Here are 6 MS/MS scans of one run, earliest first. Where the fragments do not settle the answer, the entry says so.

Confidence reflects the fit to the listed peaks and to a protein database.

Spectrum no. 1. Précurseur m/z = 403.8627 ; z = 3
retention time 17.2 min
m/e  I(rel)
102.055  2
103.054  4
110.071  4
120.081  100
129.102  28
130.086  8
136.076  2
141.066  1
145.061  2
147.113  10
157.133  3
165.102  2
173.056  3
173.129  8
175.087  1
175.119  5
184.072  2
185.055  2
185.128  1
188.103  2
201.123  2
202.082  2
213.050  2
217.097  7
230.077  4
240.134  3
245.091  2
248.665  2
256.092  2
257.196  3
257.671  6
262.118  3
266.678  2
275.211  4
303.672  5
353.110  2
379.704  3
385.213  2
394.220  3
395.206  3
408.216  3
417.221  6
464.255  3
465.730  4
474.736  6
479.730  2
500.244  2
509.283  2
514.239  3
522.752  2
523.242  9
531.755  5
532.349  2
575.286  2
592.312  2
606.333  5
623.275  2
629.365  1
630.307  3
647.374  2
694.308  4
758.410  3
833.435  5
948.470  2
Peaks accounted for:
147.113	y1 +K
275.211	y2 +K
532.349	y4 +EK
266.678	y4(2+)
647.374	y5 +D
833.435	y7 +GT[+27.9949]
417.221	y7(2+)
948.470	y8 +D
474.736	y8(2+)
531.755	y9(2+) +N
262.118	b2 +FN
129.102	y1-18
130.086	y1-17
257.196	y2-18
257.671	y4-18(2+)
629.365	y5-18
758.410	y6-18
379.704	y6-18(2+)
408.216	y7-18(2+)
465.730	y8-18(2+)
522.752	y9-18(2+)
245.091	b2-17
523.242	b9-18(2+)
145.061	internal-DG-28
173.056	internal-DG
202.082	internal-ND-28
230.077	internal-ND
102.055	imm. E
120.081	imm. F
Sequences that fit: {"FNDGT[+27.9949]DEKKK": "highly likely"}
Chemical formula: C51H80N14O20
Error: -0.9 ppm
Explained intensity: 70%
Organism: Mus musculus

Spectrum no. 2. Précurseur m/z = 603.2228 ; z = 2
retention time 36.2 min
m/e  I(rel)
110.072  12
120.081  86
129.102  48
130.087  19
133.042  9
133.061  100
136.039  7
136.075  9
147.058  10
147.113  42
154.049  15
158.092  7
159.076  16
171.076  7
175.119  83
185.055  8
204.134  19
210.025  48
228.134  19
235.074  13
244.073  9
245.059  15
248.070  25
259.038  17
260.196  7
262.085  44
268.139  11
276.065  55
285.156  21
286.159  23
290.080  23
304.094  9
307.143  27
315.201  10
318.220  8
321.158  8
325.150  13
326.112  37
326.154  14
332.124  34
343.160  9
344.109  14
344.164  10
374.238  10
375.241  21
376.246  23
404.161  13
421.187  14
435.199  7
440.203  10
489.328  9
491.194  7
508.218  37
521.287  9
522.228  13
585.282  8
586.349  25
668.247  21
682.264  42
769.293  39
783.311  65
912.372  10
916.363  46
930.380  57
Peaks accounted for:
147.113	y1 +K
307.143	y2 +C[+57.0215]
421.187	y3 +N
508.218	y4 +S
682.264	y5 +C[+71.0371]
783.311	y6 +T
930.380	y7 +F
276.065	b2 +DC[+57.0215]
129.102	y1-18
130.087	y1-17
404.161	y3-17
491.194	y4-17
912.372	y7-18
248.070	a2
120.081	imm. F
133.042	imm. C(cam)
Sequences that fit: {"DC[+57.0215]FTC[+71.0371]SNC[+57.0215]K": "highly likely"}
Chemical formula: C46H72N14O18S3
Error: -0.1 ppm
Explained intensity: 37%
Organism: Mus musculus

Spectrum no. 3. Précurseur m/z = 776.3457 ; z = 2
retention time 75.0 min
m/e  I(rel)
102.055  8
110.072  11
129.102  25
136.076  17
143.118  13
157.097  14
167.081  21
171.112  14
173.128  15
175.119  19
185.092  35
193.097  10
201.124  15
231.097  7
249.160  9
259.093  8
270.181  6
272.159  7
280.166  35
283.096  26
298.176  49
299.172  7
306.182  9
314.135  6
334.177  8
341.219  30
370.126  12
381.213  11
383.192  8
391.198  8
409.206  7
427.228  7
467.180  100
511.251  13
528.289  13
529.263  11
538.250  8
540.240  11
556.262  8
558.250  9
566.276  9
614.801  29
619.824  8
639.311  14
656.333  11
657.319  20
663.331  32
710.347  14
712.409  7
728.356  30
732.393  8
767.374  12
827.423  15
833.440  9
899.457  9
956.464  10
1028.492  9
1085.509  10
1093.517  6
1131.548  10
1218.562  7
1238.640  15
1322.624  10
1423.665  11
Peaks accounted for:
283.096	y2 +IC[+47.9847]
370.126	y3 +S
467.180	y4 +P
171.112	b2 +AV
272.159	b3 +T
529.263	b6 +EGA
657.319	b7 +Q
728.356	b8 +A
827.423	b9 +V
956.464	b10 +E
1085.509	b11 +E
383.192	b4-18
511.251	b6-18
639.311	b7-18
710.347	b8-18
143.118	a2
280.166	internal-PSI-18
298.176	internal-PSI
299.172	internal-QAV
314.135	internal-EPS
102.055	imm. E
Sequences that fit: {"AVTEGAQAVEEPSIC[+47.9847]": "highly likely"}
Chemical formula: C62H102N16O28S
Error: -0.1 ppm
Explained intensity: 44%
Organism: Mus musculus

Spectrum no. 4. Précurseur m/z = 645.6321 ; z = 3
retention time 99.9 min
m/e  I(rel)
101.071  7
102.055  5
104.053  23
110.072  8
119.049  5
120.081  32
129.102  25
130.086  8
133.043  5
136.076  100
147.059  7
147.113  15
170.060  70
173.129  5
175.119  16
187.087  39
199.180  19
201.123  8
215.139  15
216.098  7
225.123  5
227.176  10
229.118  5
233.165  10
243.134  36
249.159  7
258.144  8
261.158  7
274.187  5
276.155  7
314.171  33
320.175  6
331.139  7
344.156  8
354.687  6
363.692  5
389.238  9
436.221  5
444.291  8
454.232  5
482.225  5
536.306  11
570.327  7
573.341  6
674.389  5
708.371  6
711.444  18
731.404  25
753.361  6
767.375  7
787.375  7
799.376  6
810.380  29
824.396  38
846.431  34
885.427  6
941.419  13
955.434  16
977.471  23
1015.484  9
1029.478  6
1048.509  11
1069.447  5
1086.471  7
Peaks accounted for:
147.113	y1 +K
276.155	y2 +E
389.238	y3 +L
536.306	y4 +F
767.375	y6 +GC[+71.0371]
824.396	y7 +G
955.434	y8 +M
227.176	b2 +LL
570.327	b5 +SQQ
129.102	y1-18
130.086	y1-17
258.144	y2-18
799.376	b7-18
199.180	a2
344.156	internal-SQQ
101.071	imm. Q
102.055	imm. E
104.053	imm. M
120.081	imm. F
133.043	imm. C(cam)
136.076	imm. Y
Sequences that fit: {"LLSQQC[+57.0215]SYMGGC[+71.0371]FLEK": "more likely than not"}

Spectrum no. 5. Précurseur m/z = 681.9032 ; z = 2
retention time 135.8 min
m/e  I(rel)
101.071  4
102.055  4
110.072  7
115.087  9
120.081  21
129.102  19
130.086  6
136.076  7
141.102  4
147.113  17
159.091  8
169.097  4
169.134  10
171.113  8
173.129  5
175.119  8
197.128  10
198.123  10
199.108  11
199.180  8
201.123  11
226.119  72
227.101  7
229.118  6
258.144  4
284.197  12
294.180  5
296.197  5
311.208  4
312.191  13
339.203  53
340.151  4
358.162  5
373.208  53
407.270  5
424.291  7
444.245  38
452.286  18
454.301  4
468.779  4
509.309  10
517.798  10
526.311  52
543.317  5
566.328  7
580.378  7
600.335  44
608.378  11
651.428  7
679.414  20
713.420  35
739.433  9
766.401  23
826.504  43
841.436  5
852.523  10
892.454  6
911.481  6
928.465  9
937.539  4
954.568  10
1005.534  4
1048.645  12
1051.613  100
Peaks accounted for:
147.113	y1 +K
373.208	y3 +PE
444.245	y4 +A
543.317	y5 +V
600.335	y6 +G
713.420	y7 +I
826.504	y8 +L
954.568	y9 +Q
1051.613	y10 +P
526.311	y10(2+)
199.108	b2 +[+27.9949]-GL
312.191	b3 +I
129.102	y1-18
130.086	y1-17
258.144	y2-18
937.539	y9-17
468.779	y9-18(2+)
517.798	y10-17(2+)
294.180	b3-18
171.113	a2
284.197	a3
141.102	internal-AP-28
169.097	internal-AP
198.123	internal-PQ-28
226.119	internal-PQ
227.101	internal-PE
339.203	internal-IPQ
452.286	internal-LIPQ
509.309	internal-PQLIG
608.378	internal-PQLIGV
101.071	imm. Q
102.055	imm. E
Sequences that fit: {"[+27.9949]-GLIPQLIGVAPEK": "about even", "[+27.9949]-GLLPQLLGVAPEK": "less likely"}

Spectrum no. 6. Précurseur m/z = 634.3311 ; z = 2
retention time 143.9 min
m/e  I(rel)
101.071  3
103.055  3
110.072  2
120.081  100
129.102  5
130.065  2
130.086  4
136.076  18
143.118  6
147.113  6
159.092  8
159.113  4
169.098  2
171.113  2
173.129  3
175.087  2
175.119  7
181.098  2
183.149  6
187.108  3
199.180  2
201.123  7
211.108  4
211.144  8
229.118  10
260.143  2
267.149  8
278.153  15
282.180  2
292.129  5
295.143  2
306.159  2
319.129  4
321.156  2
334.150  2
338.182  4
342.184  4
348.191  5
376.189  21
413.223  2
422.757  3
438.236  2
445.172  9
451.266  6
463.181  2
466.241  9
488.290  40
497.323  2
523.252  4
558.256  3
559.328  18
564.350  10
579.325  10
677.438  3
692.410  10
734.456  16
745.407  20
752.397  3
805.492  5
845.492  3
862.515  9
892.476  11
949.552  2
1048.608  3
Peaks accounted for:
147.113	y1 +K
278.153	y2 +M
488.290	y4 +PI
559.328	y5 +A
745.407	y6 +W
892.476	y7 +F
229.118	b2 +[+27.9949]-TV
376.189	b3 +F
523.252	b4 +F
129.102	y1-18
130.086	y1-17
260.143	y2-18
211.108	b2-18
201.123	a2
348.191	a3
169.098	internal-AP
183.149	internal-PI-28
211.144	internal-PI
267.149	internal-FF-28
282.180	internal-API
295.143	internal-FF
342.184	internal-PIM
413.223	internal-APIM
120.081	imm. F
159.092	imm. W
Sequences that fit: {"[+27.9949]-TVFFWAPIMK": "highly likely"}
Chemical formula: C64H90N12O13S
Error: +0.4 ppm
Explained intensity: 62%
Organism: Mus musculus

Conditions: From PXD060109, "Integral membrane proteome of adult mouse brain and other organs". This one is from Mus musculus. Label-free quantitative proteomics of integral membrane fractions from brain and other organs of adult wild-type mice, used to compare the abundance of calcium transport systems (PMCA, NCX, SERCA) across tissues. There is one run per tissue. Recorded for this sample: genotype: wild type; material: skeletal muscle; extract: integral membrane fraction (carbonate-extracted); time: adult. Protein cleavage by trypsin.